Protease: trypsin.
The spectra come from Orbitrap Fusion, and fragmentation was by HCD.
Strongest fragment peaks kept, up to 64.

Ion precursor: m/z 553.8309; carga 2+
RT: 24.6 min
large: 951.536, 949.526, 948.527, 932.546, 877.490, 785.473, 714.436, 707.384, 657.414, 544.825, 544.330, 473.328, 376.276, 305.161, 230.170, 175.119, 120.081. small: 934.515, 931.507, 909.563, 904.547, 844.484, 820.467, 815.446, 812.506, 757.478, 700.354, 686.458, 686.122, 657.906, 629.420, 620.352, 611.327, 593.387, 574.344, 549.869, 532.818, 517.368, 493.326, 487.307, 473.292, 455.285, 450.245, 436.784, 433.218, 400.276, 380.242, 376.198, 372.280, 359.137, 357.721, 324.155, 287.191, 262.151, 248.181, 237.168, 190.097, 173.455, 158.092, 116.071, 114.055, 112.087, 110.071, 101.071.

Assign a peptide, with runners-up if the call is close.
(+229.16)-GLSGIGAFR (99%)

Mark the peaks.
175.119 (y1); 450.245 (y4); 620.352 (y6); 707.384 (y7); 820.467 (y8); 287.191 (b1); 400.276 (b2); 487.307 (b3); 544.330 (b4); 657.414 (b5); 714.436 (b6); 785.473 (b7); 932.546 (b8); 158.092 (y1-NH3); 305.161 (y2-NH3); 376.198 (y3-NH3); 433.218 (y4-NH3); 372.280 (a2); 629.420 (a5); 757.478 (a7); 904.547 (a8); 544.825 (p-H2O^2); 112.087 (imm(R-NH3)); 120.081 (imm(F)); 230.170 (whole tag)